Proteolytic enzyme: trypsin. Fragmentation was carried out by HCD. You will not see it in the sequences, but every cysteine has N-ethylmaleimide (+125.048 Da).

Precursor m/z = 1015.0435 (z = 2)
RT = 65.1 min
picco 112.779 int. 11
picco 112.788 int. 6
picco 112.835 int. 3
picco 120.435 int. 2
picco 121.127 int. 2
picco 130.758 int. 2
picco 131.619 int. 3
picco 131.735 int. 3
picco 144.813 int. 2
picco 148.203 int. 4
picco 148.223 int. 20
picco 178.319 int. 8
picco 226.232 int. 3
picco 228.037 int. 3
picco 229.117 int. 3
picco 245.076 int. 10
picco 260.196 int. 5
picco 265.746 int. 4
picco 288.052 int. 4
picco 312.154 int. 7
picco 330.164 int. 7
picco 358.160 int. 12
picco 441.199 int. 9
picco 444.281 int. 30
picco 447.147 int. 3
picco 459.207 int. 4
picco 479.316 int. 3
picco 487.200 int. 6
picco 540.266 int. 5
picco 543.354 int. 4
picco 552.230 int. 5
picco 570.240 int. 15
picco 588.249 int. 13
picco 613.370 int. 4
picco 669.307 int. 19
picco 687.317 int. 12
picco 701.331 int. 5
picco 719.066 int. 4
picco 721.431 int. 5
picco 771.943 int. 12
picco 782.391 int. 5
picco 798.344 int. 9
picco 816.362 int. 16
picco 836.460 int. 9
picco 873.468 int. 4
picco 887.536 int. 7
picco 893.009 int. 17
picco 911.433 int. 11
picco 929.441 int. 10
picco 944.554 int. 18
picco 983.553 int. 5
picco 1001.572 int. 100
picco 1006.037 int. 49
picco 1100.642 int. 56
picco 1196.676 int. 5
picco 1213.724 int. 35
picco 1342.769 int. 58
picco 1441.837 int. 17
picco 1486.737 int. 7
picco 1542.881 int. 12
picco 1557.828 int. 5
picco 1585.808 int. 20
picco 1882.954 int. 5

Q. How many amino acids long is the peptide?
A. 19 residues in total.

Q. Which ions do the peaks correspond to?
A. 229.117 -> internal-DI, 245.076 -> b2, 260.196 -> y2, 330.164 -> a3, 358.160 -> b3, 444.281 -> y4, 459.207 -> a4, 487.200 -> b4, 543.354 -> y5, 570.240 -> b5-18, 588.249 -> b5, 669.307 -> b6-18, 687.317 -> b6, 771.943 -> y15(2+), 798.344 -> b7-18, 816.362 -> b7, 836.460 -> y16(2+), 887.536 -> y8, 893.009 -> y17(2+), 911.433 -> b8-18, 929.441 -> b8, 944.554 -> y9, 983.553 -> y10-18, 1001.572 -> y10, 1006.037 -> precursor-18(2+), 1100.642 -> y11, 1213.724 -> y12, 1342.769 -> y13, 1441.837 -> y14, 1486.737 -> b14, 1542.881 -> y15, 1585.808 -> b15, 1882.954 -> b18

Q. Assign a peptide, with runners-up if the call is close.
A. {"EDIETVELVGGSTRVPSLK": 0.99}

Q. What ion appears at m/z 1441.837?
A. m/z 1441.837, ion y14, the last 14 residues (VELVGGSTRVPSLK), charge 1+.

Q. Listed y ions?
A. y2, y4, y5, y8, y9, y10, y11, y12, y13, y14, y15, y16 and y17.

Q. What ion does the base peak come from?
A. For m/z 1001.572, the assignment is y10: the last 10 residues (GGSTRVPSLK), charge 1+.

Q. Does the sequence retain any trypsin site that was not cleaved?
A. 1 missed, following R14.